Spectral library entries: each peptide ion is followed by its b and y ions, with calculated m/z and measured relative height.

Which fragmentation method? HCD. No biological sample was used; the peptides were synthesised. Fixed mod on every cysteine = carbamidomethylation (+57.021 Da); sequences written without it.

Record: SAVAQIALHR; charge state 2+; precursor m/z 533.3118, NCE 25
(159.076) 330 [b2]
(175.119) 230 [y1]
(258.145) 680 [b3]
(312.178) 270 [y2]
(329.182) 310 [b4]
(369.224) 90 [y6 2+]
(404.743) 610 [y7 2+]
(425.262) 320 [y3]
(454.277) 1000 [y8 2+]
(457.241) 210 [b5]
(489.796) 110 [y9 2+]
(496.299) 800 [y4]
(570.325) 150 [b6]
(609.383) 680 [y5]
(641.362) 100 [b7]
(737.442) 620 [y6]
(754.446) 50 [b8]
(808.479) 870 [y7]
(891.505) 100 [b9]
(907.547) 150 [y8]

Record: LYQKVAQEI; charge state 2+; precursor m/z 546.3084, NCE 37
(132.102) 1000 [y1]
(261.145) 130 [y2]
(277.155) 493 [b2]
(389.203) 143 [y3]
(405.213) 442 [b3]
(460.240) 52 [y4]
(533.308) 104 [b4]
(632.377) 312 [b5]
(687.404) 532 [y6]
(703.414) 260 [b6]
(815.462) 286 [y7]
(831.472) 143 [b7]
(960.515) 65 [b8]
(978.525) 104 [y8]

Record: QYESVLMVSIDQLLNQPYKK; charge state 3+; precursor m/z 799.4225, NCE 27
(147.113) 67 [y1]
(275.208) 33 [y2]
(292.129) 100 [b2]
(389.216) 50 [y6 2+]
(421.172) 50 [b3]
(535.324) 183 [y4]
(566.330) 33 [y9 2+]
(623.843) 50 [y10 2+]
(663.382) 67 [y5]
(680.385) 67 [y11 2+]
(720.356) 33 [b6]
(723.901) 250 [y12 2+]
(773.435) 317 [y13 2+]
(777.425) 117 [y6]
(838.956) 533 [y14 2+]
(890.509) 150 [y7]
(895.498) 1000 [y15 2+]
(945.032) 167 [y16 2+]
(988.548) 417 [y17 2+]
(1003.594) 67 [y8]
(1053.069) 350 [y18 2+]
(1131.652) 67 [y9]
(1134.601) 100 [y19 2+]
(1246.679) 133 [y10]
(1359.763) 50 [y11]
(1446.795) 100 [y12]
(1545.864) 33 [y13]

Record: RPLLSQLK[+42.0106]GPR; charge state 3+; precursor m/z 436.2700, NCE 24
(175.119) 60 [y1]
(240.668) 30 [b4 2+]
(250.153) 150 [y4 2+]
(254.161) 50 [b2]
(272.172) 100 [y2]
(306.695) 120 [y5 2+]
(329.193) 1000 [y3]
(348.214) 50 [b6 2+]
(367.245) 330 [b3]
(370.724) 20 [y6 2+]
(404.756) 40 [b7 2+]
(414.240) 10 [y7 2+]
(480.329) 430 [b4]
(489.808) 70 [b8 2+]
(499.299) 980 [y4]
(518.319) 10 [b9 2+]
(566.846) 10 [b10 2+]
(567.361) 200 [b5]
(612.383) 610 [y5]
(695.420) 570 [b6]
(740.441) 100 [y6]
(808.504) 180 [b7]
(827.473) 70 [y7]

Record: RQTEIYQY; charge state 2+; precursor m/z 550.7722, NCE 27
(182.081) 300 [y1]
(310.140) 110 [y2]
(314.674) 30 [b5 2+]
(386.215) 20 [b3]
(396.206) 60 [b6 2+]
(460.235) 20 [b7 2+]
(473.203) 30 [y3]
(515.257) 230 [b4]
(628.341) 1000 [b5]
(791.405) 670 [b6]
(919.463) 450 [b7]